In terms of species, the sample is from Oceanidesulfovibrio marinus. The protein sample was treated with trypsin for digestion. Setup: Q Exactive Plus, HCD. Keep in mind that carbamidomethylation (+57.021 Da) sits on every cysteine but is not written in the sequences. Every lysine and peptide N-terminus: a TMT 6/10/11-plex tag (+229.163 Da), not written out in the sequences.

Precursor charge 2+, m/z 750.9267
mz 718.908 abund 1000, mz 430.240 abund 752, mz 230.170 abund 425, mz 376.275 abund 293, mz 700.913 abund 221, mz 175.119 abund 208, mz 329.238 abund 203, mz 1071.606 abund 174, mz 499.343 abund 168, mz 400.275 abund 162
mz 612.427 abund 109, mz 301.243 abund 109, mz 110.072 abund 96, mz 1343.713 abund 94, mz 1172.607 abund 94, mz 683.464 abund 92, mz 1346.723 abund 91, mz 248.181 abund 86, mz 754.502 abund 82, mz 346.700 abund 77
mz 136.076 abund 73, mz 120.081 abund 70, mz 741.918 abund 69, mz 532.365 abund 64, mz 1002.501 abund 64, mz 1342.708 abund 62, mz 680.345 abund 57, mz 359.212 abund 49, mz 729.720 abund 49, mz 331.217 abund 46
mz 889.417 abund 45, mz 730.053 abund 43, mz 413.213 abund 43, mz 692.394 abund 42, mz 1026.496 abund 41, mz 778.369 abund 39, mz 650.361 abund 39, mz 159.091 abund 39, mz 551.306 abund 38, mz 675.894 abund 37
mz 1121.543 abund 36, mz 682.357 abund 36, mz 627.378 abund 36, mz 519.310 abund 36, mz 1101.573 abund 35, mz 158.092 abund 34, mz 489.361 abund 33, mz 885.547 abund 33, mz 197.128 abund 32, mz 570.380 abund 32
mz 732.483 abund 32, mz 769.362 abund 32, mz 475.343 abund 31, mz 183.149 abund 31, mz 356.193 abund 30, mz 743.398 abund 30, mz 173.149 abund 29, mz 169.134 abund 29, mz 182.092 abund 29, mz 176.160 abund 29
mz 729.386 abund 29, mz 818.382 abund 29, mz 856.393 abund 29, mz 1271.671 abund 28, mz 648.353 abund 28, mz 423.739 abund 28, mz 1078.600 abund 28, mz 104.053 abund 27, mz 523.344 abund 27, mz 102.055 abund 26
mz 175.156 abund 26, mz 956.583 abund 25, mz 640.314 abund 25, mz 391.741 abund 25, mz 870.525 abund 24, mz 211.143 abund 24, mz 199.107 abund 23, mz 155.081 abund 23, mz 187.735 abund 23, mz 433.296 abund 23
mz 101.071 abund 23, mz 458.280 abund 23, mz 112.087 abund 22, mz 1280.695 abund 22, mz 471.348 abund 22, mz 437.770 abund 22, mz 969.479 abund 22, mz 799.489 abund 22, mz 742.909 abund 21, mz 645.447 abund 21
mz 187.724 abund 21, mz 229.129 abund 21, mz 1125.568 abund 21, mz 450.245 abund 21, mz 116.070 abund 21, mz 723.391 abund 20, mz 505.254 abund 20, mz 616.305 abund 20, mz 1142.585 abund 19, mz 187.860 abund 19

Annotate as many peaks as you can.
* 175.119 = y1 +R
* 430.240 = y4 +GPT
* 616.305 = y6 +AD
* 818.382 = y8 +AM
* 889.417 = y9 +A
* 1002.501 = y10 +L
* 1101.573 = y11 +V
* 1172.607 = y12 +A
* 329.238 = b1 +V
* 400.275 = b2 +A
* 499.343 = b3 +V
* 612.427 = b4 +L
* 683.464 = b5 +A
* 754.502 = b6 +A
* 885.547 = b7 +M
* 956.583 = b8 +A
* 1071.606 = b9 +D
* 158.092 = y1-NH3
* 356.193 = y3-NH3
* 413.213 = y4-NH3
* 301.243 = a1
* 471.348 = a3
* 741.918 = precursor-H2O^2
* 104.053 = imm(M)
* 112.087 = imm(R-NH3)
* 230.170 = intact tag

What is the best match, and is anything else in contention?
VAVLAAMADGPTR
Confidence in the match: 0.99

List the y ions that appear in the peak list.
y1, y4, y6, y8, y9, y10, y11 and y12.

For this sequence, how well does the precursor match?
Calculated m/z: 750.9239; error: +3.7 ppm.